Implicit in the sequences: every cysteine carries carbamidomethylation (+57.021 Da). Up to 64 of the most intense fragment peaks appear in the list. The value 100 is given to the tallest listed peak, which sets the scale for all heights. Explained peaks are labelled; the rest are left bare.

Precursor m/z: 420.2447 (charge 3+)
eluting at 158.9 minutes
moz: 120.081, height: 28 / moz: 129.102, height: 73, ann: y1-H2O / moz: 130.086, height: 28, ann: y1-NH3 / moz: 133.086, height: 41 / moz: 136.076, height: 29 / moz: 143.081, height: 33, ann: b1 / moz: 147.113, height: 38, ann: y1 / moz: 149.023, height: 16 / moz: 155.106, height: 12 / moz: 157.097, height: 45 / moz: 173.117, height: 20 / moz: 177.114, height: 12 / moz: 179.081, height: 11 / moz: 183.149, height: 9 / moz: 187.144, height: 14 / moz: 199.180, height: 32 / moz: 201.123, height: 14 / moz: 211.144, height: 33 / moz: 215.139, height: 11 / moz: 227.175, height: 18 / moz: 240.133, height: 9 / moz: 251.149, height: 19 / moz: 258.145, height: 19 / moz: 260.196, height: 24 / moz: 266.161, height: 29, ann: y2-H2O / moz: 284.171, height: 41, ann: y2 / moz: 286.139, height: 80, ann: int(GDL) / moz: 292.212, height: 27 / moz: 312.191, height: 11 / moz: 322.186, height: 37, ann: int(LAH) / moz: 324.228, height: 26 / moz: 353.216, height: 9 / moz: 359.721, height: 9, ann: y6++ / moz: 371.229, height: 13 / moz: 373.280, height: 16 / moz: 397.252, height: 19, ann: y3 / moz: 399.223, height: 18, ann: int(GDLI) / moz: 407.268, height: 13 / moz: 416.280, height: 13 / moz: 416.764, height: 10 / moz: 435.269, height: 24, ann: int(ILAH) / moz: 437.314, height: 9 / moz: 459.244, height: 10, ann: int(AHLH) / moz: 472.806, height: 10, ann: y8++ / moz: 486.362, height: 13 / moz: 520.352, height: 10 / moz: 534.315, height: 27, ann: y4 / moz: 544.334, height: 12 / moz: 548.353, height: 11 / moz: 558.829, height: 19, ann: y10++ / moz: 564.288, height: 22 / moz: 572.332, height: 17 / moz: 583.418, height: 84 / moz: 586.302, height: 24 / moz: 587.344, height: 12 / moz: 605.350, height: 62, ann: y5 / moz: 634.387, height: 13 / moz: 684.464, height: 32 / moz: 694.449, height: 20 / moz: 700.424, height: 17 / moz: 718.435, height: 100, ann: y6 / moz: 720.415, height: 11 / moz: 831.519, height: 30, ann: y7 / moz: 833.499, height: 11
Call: (carb)-VGDLILAHLHK (firm)
PTMs: carbamylation on the N-terminus; Monoisotopic mass: 1257.7194 Da; Precursor error: -5.6 ppm; From protein: mRNA export factor GLE1 (GLE1, Q53GS7); Location: 516-526; Organism: Homo sapiens; Measured neutral mass: 1257.712 Da; Residues the ladder does not order: G2-D3

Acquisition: Material from Homo sapiens was analysed. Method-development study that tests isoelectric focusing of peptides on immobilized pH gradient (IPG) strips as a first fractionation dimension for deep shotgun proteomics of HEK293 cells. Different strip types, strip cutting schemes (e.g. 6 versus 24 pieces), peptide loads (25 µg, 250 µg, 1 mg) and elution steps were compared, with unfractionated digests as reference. Experimental condition: run type: fraction series; strain: HEK293; material: cells; dose: 250 µg peptide; fraction: 05. The peptides result from digestion with trypsin. How were the ions fragmented? By HCD.